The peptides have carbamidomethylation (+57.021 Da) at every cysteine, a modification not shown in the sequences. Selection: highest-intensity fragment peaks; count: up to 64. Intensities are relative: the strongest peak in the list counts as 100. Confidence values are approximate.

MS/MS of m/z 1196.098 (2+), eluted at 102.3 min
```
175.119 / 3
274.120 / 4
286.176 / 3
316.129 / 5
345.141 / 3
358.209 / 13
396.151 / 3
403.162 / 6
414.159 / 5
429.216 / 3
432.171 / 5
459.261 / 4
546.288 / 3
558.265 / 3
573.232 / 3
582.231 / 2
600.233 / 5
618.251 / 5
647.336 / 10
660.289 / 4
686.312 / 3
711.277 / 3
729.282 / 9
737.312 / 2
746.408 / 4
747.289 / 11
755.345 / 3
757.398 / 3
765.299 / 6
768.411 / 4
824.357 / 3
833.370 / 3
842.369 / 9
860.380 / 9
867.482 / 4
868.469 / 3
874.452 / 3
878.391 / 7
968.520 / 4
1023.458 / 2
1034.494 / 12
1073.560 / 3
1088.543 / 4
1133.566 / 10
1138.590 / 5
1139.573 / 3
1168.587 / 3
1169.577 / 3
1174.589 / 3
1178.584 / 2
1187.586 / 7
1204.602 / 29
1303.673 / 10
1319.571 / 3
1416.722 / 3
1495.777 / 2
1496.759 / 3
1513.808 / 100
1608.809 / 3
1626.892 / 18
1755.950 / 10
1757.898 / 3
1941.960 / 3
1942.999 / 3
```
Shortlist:
- SSSTSWELPLVAVCQVTSTPNK | confident, 99%
Mods: only the fixed ones
Formula: C103H167N27O36S
Intensity explained: 73%
Bond coverage: 13 of 21
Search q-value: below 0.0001
From protein: Deaminated glutathione amidase (Nit1, Q8VDK1)
Protein's organism: Mus musculus
Peak annotations: SW internal at 274.120; WE internal at 316.129; b4-H2O+ at 345.141; y3+ at 358.209; SWE internal at 403.162; WEL internal at 429.216; b5-H2O+ at 432.171; y4+ at 459.261; y5+ at 546.288; b6-H2O+ at 618.251; y6+ at 647.336; a7+ at 737.312; y7+ at 746.408; b7-H2O+ at 747.289; y14++ at 757.398; b7+ at 765.299; b8-H2O+ at 860.380; y8+ at 874.452; b8+ at 878.391; y9+ at 1034.494; b10+ at 1088.543; y10+ at 1133.566; b11-H2O+ at 1169.577; b11+ at 1187.586; y11+ at 1204.602; y12+ at 1303.673; y14-H2O+ at 1495.777; y14-NH3+ at 1496.759; y14+ at 1513.808; y15+ at 1626.892; y16+ at 1755.950

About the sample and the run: Sample species: Mus musculus. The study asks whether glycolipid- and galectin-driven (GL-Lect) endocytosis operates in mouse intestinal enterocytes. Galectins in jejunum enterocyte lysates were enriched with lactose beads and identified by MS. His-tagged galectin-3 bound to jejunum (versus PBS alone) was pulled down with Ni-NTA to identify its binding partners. Conditions of this sample: strain: C57BL/6; material: jejunum enterocytes. The proteins were cleaved with trypsin. The fragmentation method was HCD.